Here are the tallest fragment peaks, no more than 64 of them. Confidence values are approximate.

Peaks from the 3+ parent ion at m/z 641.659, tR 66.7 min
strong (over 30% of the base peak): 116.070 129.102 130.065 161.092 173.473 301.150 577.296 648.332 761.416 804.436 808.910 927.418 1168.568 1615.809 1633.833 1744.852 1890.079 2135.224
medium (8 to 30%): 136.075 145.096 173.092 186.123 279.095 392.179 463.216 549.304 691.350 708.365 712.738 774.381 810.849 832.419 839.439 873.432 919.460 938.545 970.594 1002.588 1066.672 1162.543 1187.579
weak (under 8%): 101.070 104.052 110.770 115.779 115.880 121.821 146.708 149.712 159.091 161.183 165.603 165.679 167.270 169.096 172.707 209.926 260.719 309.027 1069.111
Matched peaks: y2 +AA (161.092) | y6 (691.350) | y7 +L (804.436) | y8 +D (919.460) | y10 +NE (1162.543) | b2 +GK (186.123) | b3 +D (301.150) | b5 +YI (577.296) | b6 +A (648.332) | b7 +L (761.416) | b2-NH3 (169.096) | b15-H2O (1744.852) | b15-NH3^2+ (873.432) | a5 (549.304) | int(DYI) (392.179) | int(DYIA) (463.216) | imm(Y) (136.075) | imm(W) (159.091)
Rank 1: GKDYIALNEDLRSWTAA
Est. probability: 50%
Could also be: GKDYLALNEDLRSWTAA (50%)
Observed mass: 1921.955 Da

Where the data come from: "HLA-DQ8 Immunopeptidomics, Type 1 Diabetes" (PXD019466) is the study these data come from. Organism: Homo sapiens. Conditions of this sample: material: B lymphoblastoid cells (EBV-transformed), HLA-DQ8 immunopurified peptides; extract: anti-HLA-DQ immunoaffinity, acid elution. There was no protease digestion in this experiment. Recorded on Orbitrap Fusion.